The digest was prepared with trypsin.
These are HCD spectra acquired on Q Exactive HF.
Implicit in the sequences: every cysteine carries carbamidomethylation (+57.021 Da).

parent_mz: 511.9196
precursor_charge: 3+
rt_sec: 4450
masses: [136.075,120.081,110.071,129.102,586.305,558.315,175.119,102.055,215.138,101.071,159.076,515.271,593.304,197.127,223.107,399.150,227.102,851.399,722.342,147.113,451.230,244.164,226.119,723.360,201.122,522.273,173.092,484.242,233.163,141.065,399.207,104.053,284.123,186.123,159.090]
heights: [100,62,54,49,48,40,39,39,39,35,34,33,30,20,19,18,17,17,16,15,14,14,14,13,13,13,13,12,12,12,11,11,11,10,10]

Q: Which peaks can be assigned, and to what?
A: 175.119: y1 +R, 451.230: y3 +FE, 226.119: y3^2, 522.273: y4 +A, 593.304: y5 +A, 722.342: y6 +E, 851.399: y7 +E, 201.122: b3^2 +RFP, 515.271: b4 +N, 586.305: b5 +A, 558.315: a5, 102.055: immonium E, 120.081: immonium F

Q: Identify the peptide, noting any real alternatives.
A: RFPNAPEEAAFER
Confidence: high